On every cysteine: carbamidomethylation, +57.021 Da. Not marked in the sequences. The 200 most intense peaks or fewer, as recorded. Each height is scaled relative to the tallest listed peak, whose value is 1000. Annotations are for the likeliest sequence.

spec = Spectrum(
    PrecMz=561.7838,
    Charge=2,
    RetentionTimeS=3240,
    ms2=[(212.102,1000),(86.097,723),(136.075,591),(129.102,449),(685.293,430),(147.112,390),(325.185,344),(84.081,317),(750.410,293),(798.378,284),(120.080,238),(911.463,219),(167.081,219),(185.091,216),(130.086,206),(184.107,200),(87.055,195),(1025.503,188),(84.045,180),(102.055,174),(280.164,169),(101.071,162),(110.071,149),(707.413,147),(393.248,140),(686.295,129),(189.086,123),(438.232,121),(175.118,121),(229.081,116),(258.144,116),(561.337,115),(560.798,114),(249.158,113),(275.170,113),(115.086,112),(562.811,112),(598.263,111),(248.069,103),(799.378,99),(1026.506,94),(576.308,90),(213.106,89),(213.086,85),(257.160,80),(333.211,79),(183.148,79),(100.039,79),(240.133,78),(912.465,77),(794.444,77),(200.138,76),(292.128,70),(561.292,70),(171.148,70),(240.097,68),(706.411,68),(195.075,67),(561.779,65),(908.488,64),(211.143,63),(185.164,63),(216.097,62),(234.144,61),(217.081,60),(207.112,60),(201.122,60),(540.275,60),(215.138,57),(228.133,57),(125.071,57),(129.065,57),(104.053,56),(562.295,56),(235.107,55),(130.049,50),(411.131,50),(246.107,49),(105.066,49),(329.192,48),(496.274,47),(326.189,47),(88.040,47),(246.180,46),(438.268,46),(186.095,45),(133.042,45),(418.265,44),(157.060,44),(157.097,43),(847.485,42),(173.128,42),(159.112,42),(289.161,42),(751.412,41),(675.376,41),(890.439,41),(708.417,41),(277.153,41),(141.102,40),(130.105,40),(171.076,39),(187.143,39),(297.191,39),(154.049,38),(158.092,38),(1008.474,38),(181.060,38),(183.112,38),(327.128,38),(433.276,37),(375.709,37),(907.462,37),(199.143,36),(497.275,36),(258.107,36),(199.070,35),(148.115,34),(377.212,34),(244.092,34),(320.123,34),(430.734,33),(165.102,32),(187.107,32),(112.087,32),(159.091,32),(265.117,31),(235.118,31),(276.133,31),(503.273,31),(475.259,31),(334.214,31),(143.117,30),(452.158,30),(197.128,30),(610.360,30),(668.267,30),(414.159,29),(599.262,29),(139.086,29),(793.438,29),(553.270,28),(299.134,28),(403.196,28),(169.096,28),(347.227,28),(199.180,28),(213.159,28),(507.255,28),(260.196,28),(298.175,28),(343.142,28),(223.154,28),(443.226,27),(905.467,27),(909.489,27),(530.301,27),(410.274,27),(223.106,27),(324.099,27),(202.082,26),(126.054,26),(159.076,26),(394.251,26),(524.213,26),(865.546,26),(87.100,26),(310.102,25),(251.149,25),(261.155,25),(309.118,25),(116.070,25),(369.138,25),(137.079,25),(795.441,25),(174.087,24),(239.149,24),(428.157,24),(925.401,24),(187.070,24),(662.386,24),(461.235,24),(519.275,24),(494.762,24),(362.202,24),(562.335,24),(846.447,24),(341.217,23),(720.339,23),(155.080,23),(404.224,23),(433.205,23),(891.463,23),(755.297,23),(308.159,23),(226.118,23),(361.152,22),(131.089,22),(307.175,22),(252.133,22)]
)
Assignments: 84.045 = imm Q-NH3, 84.081 = imm K-NH3, 86.097 = imm L/I, 87.055 = imm N, 87.100 = imm L/I M+1, 101.071 = imm Q, 129.102 = y1-H2O, 130.086 = y1-NH3, 130.105 = y1-H2O M+1, 131.089 = y1-NH3 M+1, 133.042 = imm C(cam), 136.075 = imm Y, 137.079 = imm Y M+1, 147.112 = y1, 148.115 = y1 M+1, 173.128 = int. LS-CO, 183.112 = int. LS-H2O, 184.107 = a2, 195.075 = b2-NH3, 200.138 = int. NL-CO, 201.122 = int. LS, 212.102 = b2, 213.106 = b2 M+1, 228.133 = int. NL, 248.069 = int. SC, 257.160 = y2-H2O, 258.144 = y2-NH3, 275.170 = y2, 292.128 = int. YQ, 297.191 = a3, 307.175 = b3-H2O, 308.159 = b3-NH3, 324.099 = int. CY, 325.185 = b3, 326.189 = b3 M+1, 341.217 = int. NLL, 343.142 = int. LSC-H2O, 361.152 = int. LSC, 410.274 = a4, 411.131 = int. SCY, 438.232 = y3, 438.268 = b4, 452.158 = int. CYQ, 524.213 = int. LSCY, 553.270 = precursor-NH3 2+, 561.779 = precursor 2+, 598.263 = y4, 599.262 = y4 M+1, 668.267 = y5-NH3, 685.293 = y5, 686.295 = y5 M+1, 798.378 = y6, 799.378 = y6 M+1, 911.463 = y7, 912.465 = y7 M+1, 1008.474 = y8-NH3, 1025.503 = y8, 1026.506 = y8 M+1
Candidate: PNLLSCYQK - 99%
Monoisotopic mass: 1121.5539 Da
Matched intensity: 52%
Protein match: Niban apoptosis regulator 1a (niban1a, A0A671URX7)
Residues: 397-405
Organism: Sparus aurata
Measured neutral mass: 1121.553 Da
Order not shown by the fragments: none

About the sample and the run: The sample originates from Sparus aurata. The sample: material: skin mucus; treatment: hypoxia. The protein sample was treated with trypsin for digestion. MS used: Q Exactive.